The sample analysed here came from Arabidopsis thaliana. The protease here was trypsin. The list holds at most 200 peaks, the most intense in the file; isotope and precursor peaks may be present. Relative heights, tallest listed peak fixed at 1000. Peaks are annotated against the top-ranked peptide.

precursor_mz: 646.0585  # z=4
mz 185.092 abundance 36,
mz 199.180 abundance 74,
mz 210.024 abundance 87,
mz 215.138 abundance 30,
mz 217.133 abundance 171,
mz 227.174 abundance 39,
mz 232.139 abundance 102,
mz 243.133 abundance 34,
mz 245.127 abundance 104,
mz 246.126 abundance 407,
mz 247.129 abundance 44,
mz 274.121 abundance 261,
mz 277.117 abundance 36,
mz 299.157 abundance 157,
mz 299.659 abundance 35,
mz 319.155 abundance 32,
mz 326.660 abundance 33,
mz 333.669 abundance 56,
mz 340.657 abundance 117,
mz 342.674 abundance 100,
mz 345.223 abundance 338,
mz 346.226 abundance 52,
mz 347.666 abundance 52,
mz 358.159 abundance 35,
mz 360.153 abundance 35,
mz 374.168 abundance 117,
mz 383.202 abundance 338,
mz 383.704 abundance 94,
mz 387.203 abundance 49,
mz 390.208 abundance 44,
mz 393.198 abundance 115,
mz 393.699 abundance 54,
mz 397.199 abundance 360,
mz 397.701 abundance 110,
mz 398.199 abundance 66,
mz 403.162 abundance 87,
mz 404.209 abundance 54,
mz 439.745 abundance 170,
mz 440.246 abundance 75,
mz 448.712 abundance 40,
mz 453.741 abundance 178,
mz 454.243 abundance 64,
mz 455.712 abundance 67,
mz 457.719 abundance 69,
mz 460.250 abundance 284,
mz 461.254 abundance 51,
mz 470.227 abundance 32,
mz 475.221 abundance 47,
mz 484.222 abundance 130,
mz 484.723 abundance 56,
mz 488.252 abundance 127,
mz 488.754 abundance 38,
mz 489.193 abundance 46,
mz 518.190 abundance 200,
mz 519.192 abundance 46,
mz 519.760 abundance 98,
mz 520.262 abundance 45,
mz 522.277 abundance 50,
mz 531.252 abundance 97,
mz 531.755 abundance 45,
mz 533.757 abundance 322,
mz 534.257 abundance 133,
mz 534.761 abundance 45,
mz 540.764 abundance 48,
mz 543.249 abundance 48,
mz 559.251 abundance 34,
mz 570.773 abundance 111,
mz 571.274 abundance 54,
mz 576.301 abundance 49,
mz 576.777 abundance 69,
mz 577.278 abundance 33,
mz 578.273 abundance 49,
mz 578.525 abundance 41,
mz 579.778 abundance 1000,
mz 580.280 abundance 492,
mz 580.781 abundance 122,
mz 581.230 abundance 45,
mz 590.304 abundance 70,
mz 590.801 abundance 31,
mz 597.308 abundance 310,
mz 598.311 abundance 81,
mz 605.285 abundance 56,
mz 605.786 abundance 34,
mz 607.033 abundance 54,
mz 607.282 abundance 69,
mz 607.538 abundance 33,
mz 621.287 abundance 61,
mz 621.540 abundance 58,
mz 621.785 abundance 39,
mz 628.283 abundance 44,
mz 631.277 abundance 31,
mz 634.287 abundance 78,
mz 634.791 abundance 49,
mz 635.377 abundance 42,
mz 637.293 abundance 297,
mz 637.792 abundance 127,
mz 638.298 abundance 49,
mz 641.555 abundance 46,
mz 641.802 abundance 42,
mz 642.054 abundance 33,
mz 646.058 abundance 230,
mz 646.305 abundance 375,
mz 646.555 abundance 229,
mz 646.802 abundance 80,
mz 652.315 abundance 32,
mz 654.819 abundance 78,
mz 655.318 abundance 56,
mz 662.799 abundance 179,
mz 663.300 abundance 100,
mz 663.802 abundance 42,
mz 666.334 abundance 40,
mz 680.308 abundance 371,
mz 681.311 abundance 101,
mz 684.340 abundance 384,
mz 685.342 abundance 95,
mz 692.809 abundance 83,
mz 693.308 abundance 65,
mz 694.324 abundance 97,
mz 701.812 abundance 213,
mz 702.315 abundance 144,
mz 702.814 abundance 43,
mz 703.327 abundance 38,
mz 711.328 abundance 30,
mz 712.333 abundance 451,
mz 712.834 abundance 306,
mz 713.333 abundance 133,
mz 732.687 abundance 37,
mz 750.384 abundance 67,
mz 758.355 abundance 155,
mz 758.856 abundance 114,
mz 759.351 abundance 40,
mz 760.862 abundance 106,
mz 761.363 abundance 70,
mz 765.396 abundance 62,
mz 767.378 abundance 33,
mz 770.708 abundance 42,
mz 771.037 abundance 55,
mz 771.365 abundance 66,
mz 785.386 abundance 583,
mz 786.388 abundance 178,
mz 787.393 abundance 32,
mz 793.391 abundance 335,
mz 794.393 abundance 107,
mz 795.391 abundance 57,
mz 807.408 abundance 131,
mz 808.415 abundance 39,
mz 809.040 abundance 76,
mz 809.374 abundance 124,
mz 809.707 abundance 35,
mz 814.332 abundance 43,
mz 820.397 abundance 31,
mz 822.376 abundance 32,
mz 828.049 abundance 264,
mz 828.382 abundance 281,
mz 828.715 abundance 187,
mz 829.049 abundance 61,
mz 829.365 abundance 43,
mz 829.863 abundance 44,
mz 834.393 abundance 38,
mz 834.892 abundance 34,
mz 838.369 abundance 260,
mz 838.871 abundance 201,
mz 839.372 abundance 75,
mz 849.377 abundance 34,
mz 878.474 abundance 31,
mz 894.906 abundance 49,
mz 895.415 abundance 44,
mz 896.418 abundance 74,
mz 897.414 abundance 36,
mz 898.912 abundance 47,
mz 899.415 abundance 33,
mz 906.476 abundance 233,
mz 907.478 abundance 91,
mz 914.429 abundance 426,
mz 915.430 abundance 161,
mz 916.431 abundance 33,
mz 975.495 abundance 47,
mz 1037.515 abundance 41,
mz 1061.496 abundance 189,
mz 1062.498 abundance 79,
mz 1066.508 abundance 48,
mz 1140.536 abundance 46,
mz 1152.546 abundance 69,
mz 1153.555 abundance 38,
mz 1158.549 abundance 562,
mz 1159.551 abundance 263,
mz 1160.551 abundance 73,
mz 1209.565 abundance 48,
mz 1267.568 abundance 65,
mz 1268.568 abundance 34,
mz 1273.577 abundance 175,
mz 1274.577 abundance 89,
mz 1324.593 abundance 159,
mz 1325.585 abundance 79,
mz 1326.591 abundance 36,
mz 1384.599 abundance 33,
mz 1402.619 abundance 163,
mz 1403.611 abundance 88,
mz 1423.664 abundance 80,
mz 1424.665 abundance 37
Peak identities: {"232.139": "y2", "345.223": "y3", "460.250": "y4", "597.308": "y5", "299.157": "y5++", "684.340": "y6", "342.674": "y6++", "785.386": "y7", "393.198": "y7++", "914.429": "y8", "457.719": "y8++", "1061.496": "y9", "531.252": "y9++", "1158.549": "y10", "579.778": "y10++", "1273.577": "y11", "637.293": "y11++", "1402.619": "y12", "701.812": "y12++", "758.355": "y13++", "838.369": "y14++", "559.251": "y14+++", "894.906": "y15++", "578.273": "y19++++", "809.040": "y20+++", "607.033": "y20++++", "828.049": "y21+++", "621.287": "y21++++", "543.249": "b5", "680.308": "b6", "340.657": "b6++", "793.391": "b7", "397.199": "b7++", "906.476": "b8", "453.741": "b8++", "1066.508": "b9", "533.757": "b9++", "590.304": "b10++", "654.819": "b11++", "1423.664": "b12", "712.333": "b12++", "475.221": "b12+++", "760.862": "b13++", "834.393": "b14++", "898.912": "b15++", "666.334": "y6-H2O", "333.669": "y6-H2O++", "767.378": "y7-H2O", "896.418": "y8-H2O", "448.712": "y8-H2O++", "1140.536": "y10-H2O", "570.773": "y10-H2O++", "628.283": "y11-H2O++", "1384.599": "y12-H2O", "692.809": "y12-H2O++", "829.365": "y14-H2O++", "703.327": "b12-H2O++", "652.315": "a6", "765.396": "a7", "641.555": "prec-H2O++++", "641.802": "prec-NH3++++", "646.058": "prec++++", "199.180": "int. LI-CO", "215.138": "int. IE-CO", "217.133": "int. PF-CO", "227.174": "int. LI", "243.133": "int. IE", "245.127": "int. PF", "246.126": "int. IC(+57.02)-CO", "274.121": "int. IC(+57.02)", "277.117": "int. FE", "358.159": "int. IED", "360.153": "int. DPF", "374.168": "int. PFE", "387.203": "int. LIC(+57.02)", "403.162": "int. C(+57.02)IE", "489.193": "int. EDPF", "518.190": "int. C(+57.02)IED", "522.277": "int. DRHL", "247.129": "int. IC(+57.02)-CO M+1", "299.659": "y5++ M+1", "346.226": "y3 M+1", "393.699": "y7++ M+1", "397.701": "b7++ M+1", "398.199": "b7++ M+2", "454.243": "b8++ M+1", "461.254": "y4 M+1", "519.192": "int. C(+57.02)IED M+1", "531.755": "y9++ M+1", "534.257": "b9++ M+1", "534.761": "b9++ M+2", "571.274": "y10-H2O++ M+1", "578.525": "y19++++ M+1", "580.280": "y10++ M+1", "580.781": "y10++ M+2", "590.801": "b10++ M+1", "598.311": "y5 M+1", "607.282": "y20++++ M+1", "607.538": "y20++++ M+2", "621.540": "y21++++ M+1", "621.785": "y21++++ M+2", "637.792": "y11++ M+1", "638.298": "y11++ M+2", "642.054": "prec-NH3++++ M+1", "646.305": "prec++++ M+1", "646.555": "prec++++ M+2", "646.802": "prec++++ M+3", "655.318": "b11++ M+1", "681.311": "b6 M+1", "685.342": "y6 M+1", "693.308": "y12-H2O++ M+1", "702.315": "y12++ M+1", "702.814": "y12++ M+2", "712.834": "b12++ M+1", "713.333": "b12++ M+2", "758.856": "y13++ M+1", "759.351": "y13++ M+2", "761.363": "b13++ M+1", "786.388": "y7 M+1", "787.393": "y7 M+2", "794.393": "b7 M+1", "795.391": "b7 M+2", "809.374": "y20+++ M+1", "809.707": "y20+++ M+2", "828.382": "y21+++ M+1", "828.715": "y21+++ M+2", "829.049": "y21+++ M+3", "829.863": "y14-H2O++ M+1", "834.892": "b14++ M+1", "838.871": "y14++ M+1", "839.372": "y14++ M+2", "895.415": "y15++ M+1", "897.414": "y8-H2O M+1", "899.415": "b15++ M+1", "907.478": "b8 M+1", "915.430": "y8 M+1", "916.431": "y8 M+2", "1062.498": "y9 M+1", "1159.551": "y10 M+1", "1160.551": "y10 M+2", "1274.577": "y11 M+1", "1403.611": "y12 M+1", "1424.665": "b12 M+1"}
Proposed sequence: VGN(+0.98)DRHLIC(+57.02)IEDPFETSHDLGR
Posterior probability: 90%
Monoisotopic mass: 2580.2027 Da
Backbone bonds with an ion: 19 of 21
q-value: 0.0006
Stretches of unproven order: D4-R5, G21-R22